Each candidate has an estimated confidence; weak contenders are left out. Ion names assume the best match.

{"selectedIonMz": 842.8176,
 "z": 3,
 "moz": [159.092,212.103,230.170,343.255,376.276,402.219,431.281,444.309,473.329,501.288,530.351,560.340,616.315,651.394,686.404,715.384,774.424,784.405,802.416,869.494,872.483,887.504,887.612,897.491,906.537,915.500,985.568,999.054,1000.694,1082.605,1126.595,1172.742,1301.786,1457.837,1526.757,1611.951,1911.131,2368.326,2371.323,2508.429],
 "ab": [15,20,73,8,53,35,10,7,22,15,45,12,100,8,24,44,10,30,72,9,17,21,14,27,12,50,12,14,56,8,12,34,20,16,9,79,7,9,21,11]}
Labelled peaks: 376.276: y1 | 473.329: y2 | 530.351: y3 | 887.612: y4 | 444.309: y4²⁺ | 1000.694: y5 | 1172.742: y7 | 1301.786: y8 | 651.394: y8²⁺ | 1611.951: y11 | 906.537: y13²⁺ | 1911.131: y14 | 402.219: b2 | 501.288: b3 | 616.315: b4 | 715.384: b5 | 802.416: b6 | 915.500: b7 | 1126.595: b9 | 1526.757: b13 | 999.054: b15²⁺ | 784.405: b6-H2O | 897.491: b7-H2O | 774.424: a6 | 887.504: a7 | 212.103: internal PN | 230.170: whole tag
Peptide call: [TMT6plex]-GDVDVSLPNVEGDLK[TMT6plex]GPK[TMT6plex] (confident, 99%)
Mods: a TMT 6/10/11-plex tag on the N-terminus, a TMT 6/10/11-plex tag on K15 and a TMT 6/10/11-plex tag on K18
Chemical formula: C103[13C]12H191N24[15N]3O35
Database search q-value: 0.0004

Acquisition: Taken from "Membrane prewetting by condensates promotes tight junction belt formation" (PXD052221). The biological material was derived from Canis lupus familiaris. Conditions of this sample: strain: MDCK-II. Proteins were cut into peptides with trypsin. Recorded on Orbitrap Fusion Lumos.